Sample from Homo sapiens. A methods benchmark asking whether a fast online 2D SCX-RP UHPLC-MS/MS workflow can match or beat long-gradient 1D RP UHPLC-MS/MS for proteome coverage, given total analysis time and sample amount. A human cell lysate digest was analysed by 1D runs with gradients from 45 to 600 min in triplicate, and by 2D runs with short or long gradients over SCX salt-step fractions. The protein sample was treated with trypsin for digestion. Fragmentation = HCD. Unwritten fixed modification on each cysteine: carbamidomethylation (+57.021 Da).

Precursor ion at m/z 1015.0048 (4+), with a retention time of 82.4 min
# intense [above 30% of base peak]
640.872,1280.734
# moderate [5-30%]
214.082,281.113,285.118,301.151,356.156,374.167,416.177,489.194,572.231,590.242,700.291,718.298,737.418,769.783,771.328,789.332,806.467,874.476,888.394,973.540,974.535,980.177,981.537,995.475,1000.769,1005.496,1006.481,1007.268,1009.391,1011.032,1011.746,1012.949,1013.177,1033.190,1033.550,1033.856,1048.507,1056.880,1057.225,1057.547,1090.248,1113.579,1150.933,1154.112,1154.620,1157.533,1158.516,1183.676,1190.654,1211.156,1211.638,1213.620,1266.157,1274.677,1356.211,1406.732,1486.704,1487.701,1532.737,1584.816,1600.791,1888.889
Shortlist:
  SGSAADTQAVADAVTYQLGFHSIELNEPPLVHTAASLFK via the M+1 peak	probable
Mods: none | Theoretical neutral mass: 4055.0276 Da | Intensity explained: 56% | Backbone bonds with an ion: 16 of 38 | Source protein: Proteasome subunit beta type-6 (PSMB6, P28072) | Position in protein: 80-118 | Organism: Homo sapiens | Measured neutral mass: 4055.990 Da (M+1 peak) | Order taken from the database: S1-A5, D12-V14, Q17-L18, G19-E27, P29-L30, T33-K39
Ions assigned:
737.418: y7
874.476: y8
973.540: y9
1183.676: y11
1280.734: y12
640.872: y12++
1154.112: y21++
1274.677: y23++
1356.211: y24++
1406.732: y25++
1033.190: y28+++
1584.816: y29++
1056.880: y29+++
1113.579: y31+++
374.167: b5
489.194: b6
590.242: b7
718.298: b8
789.332: b9
888.394: b10
974.535: y18-H2O++
1266.157: y23-NH3++
214.082: b3-H2O
285.118: b4-H2O
356.156: b5-H2O
572.231: b7-H2O
700.291: b8-H2O
771.328: b9-H2O
301.151: internal-TQA
416.177: internal-ADTQ
1154.620: y21++ iso1